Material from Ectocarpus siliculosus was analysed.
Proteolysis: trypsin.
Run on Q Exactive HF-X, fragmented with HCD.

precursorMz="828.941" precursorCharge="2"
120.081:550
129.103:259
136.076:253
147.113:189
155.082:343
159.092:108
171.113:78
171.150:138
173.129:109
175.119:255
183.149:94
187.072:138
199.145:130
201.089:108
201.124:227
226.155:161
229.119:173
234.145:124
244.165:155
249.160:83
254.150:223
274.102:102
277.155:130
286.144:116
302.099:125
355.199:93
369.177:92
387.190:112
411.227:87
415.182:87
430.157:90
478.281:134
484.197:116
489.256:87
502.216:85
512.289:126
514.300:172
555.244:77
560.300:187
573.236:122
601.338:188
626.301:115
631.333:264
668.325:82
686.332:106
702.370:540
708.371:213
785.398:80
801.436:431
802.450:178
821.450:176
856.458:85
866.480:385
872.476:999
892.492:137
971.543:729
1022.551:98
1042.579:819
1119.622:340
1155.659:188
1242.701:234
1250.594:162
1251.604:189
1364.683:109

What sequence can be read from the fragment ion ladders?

Charge 2+ and m/z 828.941 put the neutral mass of the precursor at 1655.867 Da.

The y-ion series, read from the C-terminus, with a start of 19.018 (water plus a proton):
y1 175.119: +156.101 = R
y 489.256: +314.137 = a gap that fits Q + W (order open)
y 560.300: +71.044 = A
y 631.333: +71.033 = A
y 702.370: +71.037 = A
y 801.436: +99.066 = V
y 872.476: +71.040 = A
y 971.543: +99.067 = V
y 1042.579: +71.036 = A
y 1155.659: +113.080 = L/I
y 1242.701: +87.042 = S
Delta (MH+ - last y): 414.17 = residues not identified by this step

b series, read from the N-terminus, beginning at a proton (1.007):
b2 229.119: +228.112 = a gap that fits D + L/I, or E + V, or M + P (order open)
b3 286.144: +57.025 = G
b4 415.182: +129.038 = E
b5 502.216: +87.034 = S
b7 686.332: +184.116 = a gap that fits A + L/I (order open)
b8 785.398: +99.066 = V

These steps get as far as [228.112 Da]GESLAVAVAAA[314.137 Da]R, leaving the gaps open. L stands for leucine or isoleucine, which have the same mass.

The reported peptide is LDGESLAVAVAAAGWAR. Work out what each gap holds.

228.112: LD, 228.111 by calculation
314.137: GWA, 314.138 by calculation
The whole peptide comes to 1655.863 Da, against 1655.867 measured.

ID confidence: 99%
Assigned peaks:
* 159.092 = immonium W
* 171.113 = int AV
* 175.119 = y1
* 187.072 = int GE
* 201.124 = a2
* 229.119 = b2
* 274.102 = int GES
* 286.144 = b3
* 302.099 = int DGE
* 387.190 = a4
* 415.182 = b4
* 484.197 = b5-H2O
* 489.256 = y4
* 502.216 = b5
* 560.300 = y5
* 631.333 = y6
* 668.325 = b7-H2O
* 686.332 = b7
* 702.370 = y7
* 785.398 = b8
* 801.436 = y8
* 872.476 = y9
* 971.543 = y10
* 1042.579 = y11
* 1155.659 = y12
* 1242.701 = y13